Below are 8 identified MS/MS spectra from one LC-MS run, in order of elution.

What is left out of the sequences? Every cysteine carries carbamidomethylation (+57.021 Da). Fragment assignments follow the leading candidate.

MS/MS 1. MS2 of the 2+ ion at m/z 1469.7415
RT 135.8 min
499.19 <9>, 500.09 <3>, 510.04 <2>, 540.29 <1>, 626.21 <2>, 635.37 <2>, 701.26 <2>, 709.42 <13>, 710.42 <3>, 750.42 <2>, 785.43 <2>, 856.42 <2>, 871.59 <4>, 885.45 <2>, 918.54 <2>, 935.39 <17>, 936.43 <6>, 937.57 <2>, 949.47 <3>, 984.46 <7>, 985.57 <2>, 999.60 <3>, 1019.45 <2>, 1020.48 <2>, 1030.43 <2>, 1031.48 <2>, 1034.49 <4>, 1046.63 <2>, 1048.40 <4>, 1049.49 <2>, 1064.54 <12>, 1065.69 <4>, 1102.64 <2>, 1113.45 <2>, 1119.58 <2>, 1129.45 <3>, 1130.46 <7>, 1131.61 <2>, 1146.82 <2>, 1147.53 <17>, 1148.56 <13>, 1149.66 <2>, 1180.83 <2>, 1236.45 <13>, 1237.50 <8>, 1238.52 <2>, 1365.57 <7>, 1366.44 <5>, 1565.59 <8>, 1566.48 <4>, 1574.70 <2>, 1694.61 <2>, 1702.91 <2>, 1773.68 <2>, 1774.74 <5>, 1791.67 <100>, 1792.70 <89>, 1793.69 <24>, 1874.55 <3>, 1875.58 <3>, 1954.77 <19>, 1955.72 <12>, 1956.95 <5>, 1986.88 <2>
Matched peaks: 499.19 is y4, 500.09 is y4 13C, 540.29 is b5-NH3, 709.42 is y6, 710.42 is y6 13C, 871.59 is b8, 918.54 is y8-NH3, 935.39 is y8, 936.43 is y8 13C, 984.46 is b9, 985.57 is b9 13C, 1034.49 is y18++, 1064.54 is y9, 1065.69 is y9 13C, 1129.45 is b10-H2O, 1130.46 is b10-NH3, 1131.61 is b10-NH3 13C, 1147.53 is b10, 1148.56 is b10 13C, 1236.45 is y11, 1237.50 is y11 13C, 1365.57 is y12, 1366.44 is y12 13C, 1565.59 is y14, 1566.48 is y14 13C, 1694.61 is y15, 1702.91 is b15, 1773.68 is y16-H2O, 1774.74 is y16-NH3, 1791.67 is y16, 1792.70 is y16 13C, 1954.77 is y17, 1955.72 is y17 13C
Candidate: MNIVVAQDLYPESLEGDEPEPLPQVR
ID confidence: 90%

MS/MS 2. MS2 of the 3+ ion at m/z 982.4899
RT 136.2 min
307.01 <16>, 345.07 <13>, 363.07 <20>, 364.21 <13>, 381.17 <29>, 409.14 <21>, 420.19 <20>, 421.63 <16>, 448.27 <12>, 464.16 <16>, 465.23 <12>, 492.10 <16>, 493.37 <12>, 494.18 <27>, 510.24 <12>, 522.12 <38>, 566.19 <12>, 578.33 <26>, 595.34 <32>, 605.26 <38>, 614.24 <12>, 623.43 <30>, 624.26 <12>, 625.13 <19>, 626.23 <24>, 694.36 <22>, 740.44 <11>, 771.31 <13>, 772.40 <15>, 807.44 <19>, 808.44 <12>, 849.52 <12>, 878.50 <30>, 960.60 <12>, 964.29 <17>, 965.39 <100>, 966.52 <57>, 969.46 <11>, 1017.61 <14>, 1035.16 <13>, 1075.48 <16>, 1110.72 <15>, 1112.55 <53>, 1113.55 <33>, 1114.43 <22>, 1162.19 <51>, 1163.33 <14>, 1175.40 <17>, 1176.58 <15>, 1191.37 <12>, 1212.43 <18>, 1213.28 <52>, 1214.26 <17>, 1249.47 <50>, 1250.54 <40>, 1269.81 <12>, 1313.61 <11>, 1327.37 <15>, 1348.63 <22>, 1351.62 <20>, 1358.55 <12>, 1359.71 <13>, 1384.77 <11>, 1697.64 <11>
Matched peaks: 381.17 is a4, 409.14 is b4, 448.27 is y4-NH3, 465.23 is y4, 522.12 is b5, 566.19 is y5, 595.34 is a6, 605.26 is b6-H2O, 623.43 is b6, 624.26 is b6 13C, 694.36 is y6, 807.44 is y7, 808.44 is y7 13C, 878.50 is y8, 964.29 is b9, 965.39 is y9, 966.52 is y9 13C, 1112.55 is y10, 1162.19 is y21++, 1212.43 is y22++, 1249.47 is y11, 1250.54 is y11 13C, 1348.63 is y12, 1351.62 is b13
Candidate: GFGFITPEDGSKDVFVHFSAIQTNGFK
ID confidence: 99%

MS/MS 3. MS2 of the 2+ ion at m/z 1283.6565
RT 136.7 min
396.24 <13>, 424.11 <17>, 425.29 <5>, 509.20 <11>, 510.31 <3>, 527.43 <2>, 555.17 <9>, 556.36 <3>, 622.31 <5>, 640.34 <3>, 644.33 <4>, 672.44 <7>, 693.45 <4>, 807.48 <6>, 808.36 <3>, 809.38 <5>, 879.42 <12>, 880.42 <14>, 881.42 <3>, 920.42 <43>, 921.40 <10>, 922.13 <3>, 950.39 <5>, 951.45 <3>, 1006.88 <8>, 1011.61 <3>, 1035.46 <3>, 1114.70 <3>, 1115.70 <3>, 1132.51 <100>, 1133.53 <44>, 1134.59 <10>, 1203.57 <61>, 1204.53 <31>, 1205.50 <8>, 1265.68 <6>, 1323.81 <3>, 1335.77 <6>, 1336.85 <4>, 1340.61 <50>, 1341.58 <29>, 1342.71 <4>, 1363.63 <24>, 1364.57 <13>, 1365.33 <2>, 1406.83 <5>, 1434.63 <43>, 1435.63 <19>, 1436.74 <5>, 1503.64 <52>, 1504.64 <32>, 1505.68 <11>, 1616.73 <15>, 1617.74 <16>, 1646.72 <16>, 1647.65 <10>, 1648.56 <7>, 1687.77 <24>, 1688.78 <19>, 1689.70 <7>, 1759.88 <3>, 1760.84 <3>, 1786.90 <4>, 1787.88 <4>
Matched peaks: 396.24 is a5, 424.11 is b5, 425.29 is b5 13C, 555.17 is b6, 556.36 is b6 13C, 622.31 is y6, 693.45 is y7, 807.48 is y8, 808.36 is y8 13C, 879.42 is b9, 880.42 is b17++, 920.42 is y9, 921.40 is y9 13C, 950.39 is b10, 951.45 is b10 13C, 1006.88 is y19++, 1132.51 is y11, 1133.53 is y11 13C, 1203.57 is y12, 1204.53 is y12 13C, 1340.61 is y13, 1341.58 is y13 13C, 1363.63 is b13, 1364.57 is b13 13C, 1434.63 is b14, 1435.63 is b14 13C, 1503.64 is y14, 1504.64 is y14 13C, 1616.73 is y15, 1617.74 is y15 13C, 1646.72 is b16, 1647.65 is b16 13C, 1687.77 is y16, 1688.78 is y16 13C, 1759.88 is b17, 1760.84 is b17 13C, 1786.90 is y17, 1787.88 is y17 13C
Candidate: (-17.03)-QAGIAMPQVAIYHAPDINAFATGAR
ID confidence: 99%

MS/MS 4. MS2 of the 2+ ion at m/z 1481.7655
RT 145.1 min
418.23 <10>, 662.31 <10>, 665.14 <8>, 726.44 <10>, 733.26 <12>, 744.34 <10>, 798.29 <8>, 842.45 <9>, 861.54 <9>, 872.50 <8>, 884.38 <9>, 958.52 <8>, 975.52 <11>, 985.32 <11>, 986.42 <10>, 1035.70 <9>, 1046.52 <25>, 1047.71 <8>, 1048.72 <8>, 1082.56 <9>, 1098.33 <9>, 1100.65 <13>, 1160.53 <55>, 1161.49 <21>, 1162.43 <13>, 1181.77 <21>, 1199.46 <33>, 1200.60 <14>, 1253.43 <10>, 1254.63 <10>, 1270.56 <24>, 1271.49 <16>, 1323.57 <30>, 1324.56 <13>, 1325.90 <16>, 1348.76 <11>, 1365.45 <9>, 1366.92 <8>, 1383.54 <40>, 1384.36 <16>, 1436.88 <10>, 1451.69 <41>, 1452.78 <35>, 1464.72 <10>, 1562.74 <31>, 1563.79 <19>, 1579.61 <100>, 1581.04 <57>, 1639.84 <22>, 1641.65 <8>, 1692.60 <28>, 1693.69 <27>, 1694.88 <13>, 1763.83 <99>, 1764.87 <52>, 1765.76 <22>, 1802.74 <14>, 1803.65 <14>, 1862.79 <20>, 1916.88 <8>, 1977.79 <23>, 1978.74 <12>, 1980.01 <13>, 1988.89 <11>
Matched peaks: 418.23 is y4, 662.31 is y6, 726.44 is b8-H2O, 733.26 is y7, 744.34 is b8, 861.54 is y8, 872.50 is b9, 958.52 is y9-NH3, 975.52 is y9, 985.32 is b10, 1046.52 is y10, 1047.71 is y10 13C, 1082.56 is b11-H2O, 1100.65 is b11, 1160.53 is y11, 1161.49 is y11 13C, 1199.46 is b12, 1200.60 is b12 13C, 1253.43 is b13-NH3, 1270.56 is b13, 1271.49 is b13 13C, 1323.57 is y12, 1324.56 is y12 13C, 1383.54 is b14, 1384.36 is b14 13C, 1451.69 is y13, 1452.78 is y13 13C, 1562.74 is y14-NH3, 1563.79 is y14-NH3 13C, 1579.61 is y14, 1639.84 is b16, 1692.60 is y15, 1693.69 is y15 13C, 1763.83 is y16, 1764.87 is y16 13C, 1802.74 is b17, 1803.65 is b17 13C, 1862.79 is y17, 1916.88 is b18, 1977.79 is y18, 1978.74 is y18 13C
Candidate: DAVTSAQAQLDVAIQQYNANQAMILGTK
ID confidence: 99%

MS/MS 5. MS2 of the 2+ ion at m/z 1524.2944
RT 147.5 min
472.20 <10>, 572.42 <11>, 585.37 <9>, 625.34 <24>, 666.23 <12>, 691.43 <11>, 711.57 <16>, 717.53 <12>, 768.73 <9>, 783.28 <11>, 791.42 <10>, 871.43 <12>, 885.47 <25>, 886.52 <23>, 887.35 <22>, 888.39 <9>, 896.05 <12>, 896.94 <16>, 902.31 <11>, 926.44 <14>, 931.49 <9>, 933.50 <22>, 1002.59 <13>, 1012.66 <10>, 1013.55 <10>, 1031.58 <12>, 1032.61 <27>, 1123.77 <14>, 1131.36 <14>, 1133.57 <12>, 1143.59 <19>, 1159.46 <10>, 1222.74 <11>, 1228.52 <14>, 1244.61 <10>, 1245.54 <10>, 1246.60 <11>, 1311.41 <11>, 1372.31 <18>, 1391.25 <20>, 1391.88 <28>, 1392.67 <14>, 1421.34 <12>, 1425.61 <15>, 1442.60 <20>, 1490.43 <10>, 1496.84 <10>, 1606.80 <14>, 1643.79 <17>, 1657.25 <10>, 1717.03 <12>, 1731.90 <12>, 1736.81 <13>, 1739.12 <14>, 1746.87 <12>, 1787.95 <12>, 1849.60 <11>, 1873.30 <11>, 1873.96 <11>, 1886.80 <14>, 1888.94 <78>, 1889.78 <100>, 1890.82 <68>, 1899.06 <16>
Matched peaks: 472.20 is y4, 791.42 is a8, 871.43 is y9-NH3, 1002.59 is y10, 1031.58 is b10, 1131.36 is y11 or a11, 1159.46 is b11, 1228.52 is a12, 1244.61 is y12, 1391.88 is y13, 1425.61 is b14-NH3, 1442.60 is b14, 1888.94 is y18, 1889.78 is y18 13C, 1899.06 is b18-H2O
Candidate: ELAEFAASLVQPGETIFIENGSSNALLAR
ID confidence: 90%

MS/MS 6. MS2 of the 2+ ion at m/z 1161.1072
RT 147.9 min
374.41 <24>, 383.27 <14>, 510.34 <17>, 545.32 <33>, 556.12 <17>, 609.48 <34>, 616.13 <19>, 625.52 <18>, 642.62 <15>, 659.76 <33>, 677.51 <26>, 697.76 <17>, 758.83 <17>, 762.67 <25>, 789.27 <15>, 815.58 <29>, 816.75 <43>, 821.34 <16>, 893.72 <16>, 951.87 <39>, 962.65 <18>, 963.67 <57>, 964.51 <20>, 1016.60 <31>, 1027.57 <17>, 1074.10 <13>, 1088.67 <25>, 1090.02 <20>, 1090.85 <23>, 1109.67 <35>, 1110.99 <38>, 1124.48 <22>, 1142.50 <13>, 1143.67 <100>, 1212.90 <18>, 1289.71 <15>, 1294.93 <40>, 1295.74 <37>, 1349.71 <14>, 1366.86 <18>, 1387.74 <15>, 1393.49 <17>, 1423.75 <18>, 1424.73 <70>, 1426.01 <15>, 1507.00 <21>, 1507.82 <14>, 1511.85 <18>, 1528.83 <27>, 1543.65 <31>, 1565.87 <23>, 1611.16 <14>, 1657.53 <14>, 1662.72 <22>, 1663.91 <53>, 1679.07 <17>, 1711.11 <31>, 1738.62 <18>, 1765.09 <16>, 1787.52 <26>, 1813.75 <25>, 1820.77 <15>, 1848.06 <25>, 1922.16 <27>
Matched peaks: 383.27 is b4-H2O, 545.32 is y5, 642.62 is y6-NH3, 659.76 is y6, 758.83 is y7, 815.58 is y8, 962.65 is y9, 1027.57 is b9, 1109.67 is y10, 1212.90 is b11, 1294.93 is y12, 1295.74 is y12 13C, 1423.75 is y13, 1507.00 is b13, 1507.82 is b13 13C, 1662.72 is b15, 1711.11 is y15
Candidate: ASIEPLTWENAFFGVNSAIVR
ID confidence: 90%

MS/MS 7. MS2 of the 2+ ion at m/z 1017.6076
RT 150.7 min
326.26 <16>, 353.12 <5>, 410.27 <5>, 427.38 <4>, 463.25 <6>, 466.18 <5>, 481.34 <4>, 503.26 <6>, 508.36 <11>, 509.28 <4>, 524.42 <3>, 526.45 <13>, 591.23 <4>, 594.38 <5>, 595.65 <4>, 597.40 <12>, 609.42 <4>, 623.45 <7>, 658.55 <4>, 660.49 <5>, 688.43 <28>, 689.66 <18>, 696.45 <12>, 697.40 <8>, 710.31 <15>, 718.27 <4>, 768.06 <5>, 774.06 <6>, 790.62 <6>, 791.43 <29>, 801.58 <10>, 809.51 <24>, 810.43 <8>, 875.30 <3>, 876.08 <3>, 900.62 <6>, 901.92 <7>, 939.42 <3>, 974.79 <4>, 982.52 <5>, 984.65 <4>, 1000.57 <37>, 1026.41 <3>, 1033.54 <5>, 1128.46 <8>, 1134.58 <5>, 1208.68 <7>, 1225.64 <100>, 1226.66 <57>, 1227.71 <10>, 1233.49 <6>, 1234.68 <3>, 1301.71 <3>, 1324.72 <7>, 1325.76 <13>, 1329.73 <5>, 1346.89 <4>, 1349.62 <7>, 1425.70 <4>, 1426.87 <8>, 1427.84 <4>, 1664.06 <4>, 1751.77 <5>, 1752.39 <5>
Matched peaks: 353.12 is a4, 609.42 is b6, 688.43 is y6, 710.31 is b7, 791.43 is b8-H2O, 801.58 is y7, 809.51 is b8, 810.43 is b8 13C, 900.62 is y8, 1128.46 is y10, 1134.58 is b11, 1208.68 is y11-NH3, 1225.64 is y11, 1226.66 is y11 13C, 1233.49 is b12, 1234.68 is b12 13C, 1324.72 is y12, 1346.89 is b13
Candidate: AVIPDLTVPDLVIPTLMVK
ID confidence: 99%

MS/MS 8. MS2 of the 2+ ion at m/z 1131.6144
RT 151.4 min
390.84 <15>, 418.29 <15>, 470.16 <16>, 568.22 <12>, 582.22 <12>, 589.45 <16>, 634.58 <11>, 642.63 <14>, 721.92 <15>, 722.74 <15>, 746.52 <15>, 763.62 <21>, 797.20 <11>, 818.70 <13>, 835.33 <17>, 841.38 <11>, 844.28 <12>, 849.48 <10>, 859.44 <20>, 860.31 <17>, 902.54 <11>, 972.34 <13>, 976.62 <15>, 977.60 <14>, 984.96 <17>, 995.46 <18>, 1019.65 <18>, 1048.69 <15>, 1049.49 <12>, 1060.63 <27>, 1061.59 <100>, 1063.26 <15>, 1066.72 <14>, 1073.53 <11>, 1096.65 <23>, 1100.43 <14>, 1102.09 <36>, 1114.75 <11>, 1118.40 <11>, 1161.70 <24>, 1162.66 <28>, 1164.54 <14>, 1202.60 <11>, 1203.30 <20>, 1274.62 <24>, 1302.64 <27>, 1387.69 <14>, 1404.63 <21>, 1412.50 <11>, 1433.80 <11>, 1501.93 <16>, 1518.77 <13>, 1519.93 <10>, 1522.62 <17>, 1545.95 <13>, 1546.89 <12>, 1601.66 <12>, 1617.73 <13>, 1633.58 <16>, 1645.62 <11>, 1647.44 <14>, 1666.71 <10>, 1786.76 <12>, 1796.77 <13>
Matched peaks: 841.38 is b7-H2O, 859.44 is b7, 1060.63 is y10, 1073.53 is a9, 1161.70 is y11, 1202.60 is b10, 1274.62 is y12, 1518.77 is y14, 1519.93 is y14 13C, 1601.66 is b14-NH3
Candidate: PQQNYLDELTPAFTSLLAIK
ID confidence: 90%

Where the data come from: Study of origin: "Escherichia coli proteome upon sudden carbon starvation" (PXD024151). Sampled organism(s): Escherichia coli. For digestion, trypsin was used. Setup: LTQ Orbitrap Elite, CID. Fragment tolerance: 0.5 m/z.